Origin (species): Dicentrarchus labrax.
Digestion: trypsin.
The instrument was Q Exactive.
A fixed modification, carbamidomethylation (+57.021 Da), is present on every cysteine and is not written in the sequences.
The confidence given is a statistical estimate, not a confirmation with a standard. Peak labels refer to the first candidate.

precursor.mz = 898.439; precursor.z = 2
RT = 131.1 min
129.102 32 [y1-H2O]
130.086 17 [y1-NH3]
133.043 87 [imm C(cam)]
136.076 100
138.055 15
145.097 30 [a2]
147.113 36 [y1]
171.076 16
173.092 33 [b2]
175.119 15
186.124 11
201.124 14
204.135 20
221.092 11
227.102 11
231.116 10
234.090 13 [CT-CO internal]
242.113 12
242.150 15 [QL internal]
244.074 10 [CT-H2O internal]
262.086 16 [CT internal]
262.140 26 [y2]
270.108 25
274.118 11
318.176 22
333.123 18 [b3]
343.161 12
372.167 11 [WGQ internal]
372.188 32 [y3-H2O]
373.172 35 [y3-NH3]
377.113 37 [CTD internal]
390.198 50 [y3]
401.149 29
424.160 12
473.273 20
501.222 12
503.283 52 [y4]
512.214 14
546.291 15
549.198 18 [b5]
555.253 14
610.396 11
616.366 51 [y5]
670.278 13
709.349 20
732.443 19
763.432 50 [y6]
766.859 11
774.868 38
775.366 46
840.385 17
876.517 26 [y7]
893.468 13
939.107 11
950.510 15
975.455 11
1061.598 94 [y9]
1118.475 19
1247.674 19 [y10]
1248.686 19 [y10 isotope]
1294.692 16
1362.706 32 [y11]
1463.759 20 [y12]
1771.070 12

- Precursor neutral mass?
  1794.863 Da; that is (m/z − 1.00728) times 2.

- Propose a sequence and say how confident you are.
  TACTDWGQLFLIQDK (very strong)

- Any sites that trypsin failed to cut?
  No missed sites.

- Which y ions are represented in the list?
  y1, y2, y3, y4, y5, y6, y7, y9, y10, y11 and y12.

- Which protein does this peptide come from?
  Solute carrier family 37 member 4a (slc37a4a, A0A8P4G8Y9), residues 241 to 255.